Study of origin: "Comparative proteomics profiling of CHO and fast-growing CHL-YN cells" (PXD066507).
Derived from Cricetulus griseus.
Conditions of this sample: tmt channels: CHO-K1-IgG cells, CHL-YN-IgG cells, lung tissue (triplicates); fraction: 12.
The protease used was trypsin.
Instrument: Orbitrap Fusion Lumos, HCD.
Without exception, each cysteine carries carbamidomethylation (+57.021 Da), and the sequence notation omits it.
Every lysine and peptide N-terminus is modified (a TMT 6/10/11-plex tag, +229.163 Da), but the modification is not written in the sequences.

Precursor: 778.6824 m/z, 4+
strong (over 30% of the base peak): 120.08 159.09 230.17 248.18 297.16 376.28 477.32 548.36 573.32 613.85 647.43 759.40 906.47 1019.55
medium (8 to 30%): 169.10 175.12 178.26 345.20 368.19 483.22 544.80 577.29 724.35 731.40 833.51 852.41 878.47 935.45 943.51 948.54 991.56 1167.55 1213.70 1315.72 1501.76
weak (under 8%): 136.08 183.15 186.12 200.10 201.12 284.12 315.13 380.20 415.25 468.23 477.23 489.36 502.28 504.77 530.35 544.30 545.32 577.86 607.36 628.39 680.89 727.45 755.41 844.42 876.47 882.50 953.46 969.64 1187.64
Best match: N[Deamidated]GLLVIRDDPEGLEFPWGPKPFR
Estimated confidence: 90%
PTMs: deamidation on N1
Molecular formula: C140[13C]8H225N33[15N]2O38
Monoisotopic mass: 3110.6959 Da
Error: +1.5 ppm
Share of listed intensity explained: 20%
Bond coverage: 8 of 22
Residues whose order the peaks leave open: G2-L4, I6-D9, P10-G12, L13-E14, P16-F22
Peaks accounted for: 120.08 = imm F, 159.09 = imm W, 175.12 = y1, 230.17 = intact tag, 345.20 = b1, 607.36 = y8++, 613.85 = b9++, 628.39 = b4, 680.89 = y9++, 727.45 = b5, 755.41 = b12++, 876.47 = b14++, 943.51 = y14++, 1213.70 = y8